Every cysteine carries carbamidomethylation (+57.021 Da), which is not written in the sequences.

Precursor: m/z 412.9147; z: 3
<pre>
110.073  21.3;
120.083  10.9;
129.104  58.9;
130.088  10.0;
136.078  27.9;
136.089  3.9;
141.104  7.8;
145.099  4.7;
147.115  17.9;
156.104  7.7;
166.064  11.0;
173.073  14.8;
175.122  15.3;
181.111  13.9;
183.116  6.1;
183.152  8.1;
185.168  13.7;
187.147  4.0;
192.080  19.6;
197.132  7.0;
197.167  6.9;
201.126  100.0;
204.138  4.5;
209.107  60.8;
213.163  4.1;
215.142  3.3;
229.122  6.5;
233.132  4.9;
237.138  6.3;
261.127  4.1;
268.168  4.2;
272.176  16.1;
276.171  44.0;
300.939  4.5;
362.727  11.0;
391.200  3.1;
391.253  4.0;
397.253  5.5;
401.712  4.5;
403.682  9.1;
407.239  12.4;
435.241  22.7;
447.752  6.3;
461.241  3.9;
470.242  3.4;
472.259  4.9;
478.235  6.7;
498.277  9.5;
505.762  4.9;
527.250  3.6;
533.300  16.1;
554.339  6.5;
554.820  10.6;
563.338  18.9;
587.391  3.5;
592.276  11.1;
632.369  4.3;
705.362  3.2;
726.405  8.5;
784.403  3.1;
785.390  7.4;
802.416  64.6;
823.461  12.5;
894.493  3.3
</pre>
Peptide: KITAPYKYPR, probability 99%
Molecular formula: C59H93N15O14
Precursor error: +15.8 ppm
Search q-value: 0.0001
Measured neutral mass: 1235.722 Da
Peak identities: immonium Y 136.078, y1 175.122, y2 272.176, b4-NH3 397.253, prec-NH3+++ 407.239, y3 435.241, y7++ 447.752, y8++ 498.277, y9++ 554.820, y4 563.338, y5 726.405, y6 823.461, y7 894.493
Another precursor seems to contribute: DIAHPINSDTR (3+, m/z 413.55): b2 229.122, y2 276.171, y3 391.200, y4 478.235, y5 592.276, y6 705.362, y7 802.416

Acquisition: Conditions of this sample: material: bacterial cells; medium: meat simulation medium; time: exponential growth phase. Peptides were generated by digestion with trypsin. Fragmentation by HCD; spectra measured on Q Exactive HF-X.